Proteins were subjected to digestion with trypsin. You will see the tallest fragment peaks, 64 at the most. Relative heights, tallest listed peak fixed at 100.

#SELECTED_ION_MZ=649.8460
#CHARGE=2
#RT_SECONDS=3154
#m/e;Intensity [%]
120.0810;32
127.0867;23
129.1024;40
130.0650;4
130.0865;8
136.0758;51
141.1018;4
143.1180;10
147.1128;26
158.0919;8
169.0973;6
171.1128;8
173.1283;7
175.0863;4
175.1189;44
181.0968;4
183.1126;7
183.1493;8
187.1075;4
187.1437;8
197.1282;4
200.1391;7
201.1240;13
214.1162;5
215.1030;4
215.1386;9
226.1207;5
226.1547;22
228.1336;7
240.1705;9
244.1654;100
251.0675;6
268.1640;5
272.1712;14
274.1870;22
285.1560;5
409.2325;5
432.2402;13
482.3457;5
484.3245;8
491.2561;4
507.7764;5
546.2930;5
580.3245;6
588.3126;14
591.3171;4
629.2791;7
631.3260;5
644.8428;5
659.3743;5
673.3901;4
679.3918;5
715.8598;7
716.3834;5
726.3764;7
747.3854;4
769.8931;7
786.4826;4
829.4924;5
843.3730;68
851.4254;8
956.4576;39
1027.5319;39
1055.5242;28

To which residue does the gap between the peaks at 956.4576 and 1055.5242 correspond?
Observed 99.0666, residue mass 99.0684, matched to valine (V).

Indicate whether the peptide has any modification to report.
No, there is none to report.

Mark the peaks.
ion	m/z
y1-H2O	129.1024
y1-NH3	130.0865
y1	147.1128
y2-H2O	226.1547
y2	244.1654
b5	629.2791
b7	843.3730
b8	956.4576
a9	1027.5319
b9	1055.5242

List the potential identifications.
GRDWNVDLVPK, 99%

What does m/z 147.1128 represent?
The peak at m/z 147.1128 is assigned to y1, which represents the last residue (K), charge 1+.